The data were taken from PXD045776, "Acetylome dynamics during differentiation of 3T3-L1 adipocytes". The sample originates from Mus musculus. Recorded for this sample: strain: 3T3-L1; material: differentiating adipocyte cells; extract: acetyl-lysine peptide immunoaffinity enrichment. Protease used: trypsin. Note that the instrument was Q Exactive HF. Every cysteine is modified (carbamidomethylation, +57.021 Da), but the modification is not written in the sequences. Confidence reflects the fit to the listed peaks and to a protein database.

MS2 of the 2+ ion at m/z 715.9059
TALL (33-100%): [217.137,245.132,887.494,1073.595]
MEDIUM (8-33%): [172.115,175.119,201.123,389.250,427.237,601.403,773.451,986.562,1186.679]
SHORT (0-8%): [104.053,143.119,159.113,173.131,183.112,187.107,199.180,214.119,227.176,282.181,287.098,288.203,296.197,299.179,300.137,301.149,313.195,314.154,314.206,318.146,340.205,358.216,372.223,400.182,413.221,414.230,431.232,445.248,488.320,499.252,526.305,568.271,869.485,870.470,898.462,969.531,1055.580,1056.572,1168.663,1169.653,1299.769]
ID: MIISVNGDLVTIR [almost certain]
Calculated mass: 1429.7963 Da; Precursor mass error: +0.7 ppm; Bonds covered: 11 of 12; Source protein: Fatty acid-binding protein, adipocyte (Fabp4, P04117); Protein positions: 41-53; Taxon: Mus musculus; Precursor neutral mass: 1429.797 Da; Specificity: one end was not made by the enzyme; Order not shown by the fragments: G7-D8
Peak labels: immonium M = 104.053; internal SV-CO = 159.113; y1 = 175.119; internal IS-H2O = 183.112; internal SV = 187.107; internal II-CO = 199.180; internal IS = 201.123; internal VN = 214.119; a2 = 217.137; internal II = 227.176; b2 = 245.132; internal NGD = 287.098; y2 = 288.203; internal IIS-H2O = 296.197; internal SVN = 301.149; internal IIS = 314.206; b3-H2O = 340.205; b3 = 358.216; y3-NH3 = 372.223; y3 = 389.250; internal NGDL = 400.182; b4-H2O = 427.237; b4 = 445.248; y4 = 488.320; b5-H2O = 526.305; y5 = 601.403; y7 = 773.451; y8-H2O = 869.485; y8-NH3 = 870.470; y8 = 887.494; y9-NH3 = 969.531; y9 = 986.562; y10-H2O = 1055.580; y10-NH3 = 1056.572; y10 = 1073.595; y11-H2O = 1168.663; y11-NH3 = 1169.653; y11 = 1186.679; y12 = 1299.769